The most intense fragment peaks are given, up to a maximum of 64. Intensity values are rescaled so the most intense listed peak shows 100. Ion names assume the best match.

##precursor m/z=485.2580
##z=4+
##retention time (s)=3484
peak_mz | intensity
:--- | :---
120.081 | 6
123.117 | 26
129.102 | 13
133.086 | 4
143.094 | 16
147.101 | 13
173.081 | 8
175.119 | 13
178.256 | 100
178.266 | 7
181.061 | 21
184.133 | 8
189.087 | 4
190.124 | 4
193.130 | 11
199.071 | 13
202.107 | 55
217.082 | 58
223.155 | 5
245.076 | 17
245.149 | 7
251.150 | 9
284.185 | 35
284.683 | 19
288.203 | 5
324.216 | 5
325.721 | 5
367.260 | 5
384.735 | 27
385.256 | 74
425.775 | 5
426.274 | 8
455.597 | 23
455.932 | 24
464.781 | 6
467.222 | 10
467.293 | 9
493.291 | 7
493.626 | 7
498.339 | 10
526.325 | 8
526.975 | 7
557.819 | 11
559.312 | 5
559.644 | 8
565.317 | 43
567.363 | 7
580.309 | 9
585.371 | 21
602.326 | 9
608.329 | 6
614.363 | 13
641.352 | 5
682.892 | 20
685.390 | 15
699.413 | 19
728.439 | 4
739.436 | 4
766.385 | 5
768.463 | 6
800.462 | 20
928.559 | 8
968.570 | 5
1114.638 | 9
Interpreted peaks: 385.256 = y3; 217.082 = a2; 565.317 = y14(3+); 284.185 = y5-18(2+); 455.932 = y11(3+) 13C; 455.597 = y11(3+); 585.371 = y5; 800.462 = y7; 682.892 = y11(2+); 699.413 = y6; 245.076 = b2; 614.363 = y10(2+); 175.119 = y1; 557.819 = y9(2+); 193.130 = y3(2+); 498.339 = y4; 467.222 = int DTIH; 251.150 = int IH; 1114.638 = y9; 928.559 = y8; 567.363 = y5-18; 493.626 = y12(3+) 13C; 493.291 = y12(3+); 526.975 = y13(3+); 608.329 = y15(3+); 464.781 = y8(2+); 288.203 = y2; 223.155 = int IH-28; 739.436 = y12(2+)
Call: DEDTIHIWKTNSLPLR - very strong
Modified residues: none
Explained intensity: 52%
Measured neutral mass: 1937.003 Da
Order not fixed by the main ion series: none

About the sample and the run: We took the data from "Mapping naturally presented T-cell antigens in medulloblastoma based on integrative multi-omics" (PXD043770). Sample organism: Homo sapiens. Recorded for this sample: material: brain tumor tissue; clinical group: medulloblastoma; extract: HLA class II immunoprecipitation (Tü39 and L243). The workflow contained no protease digestion step. Run on Orbitrap Fusion Lumos, fragmented with HCD.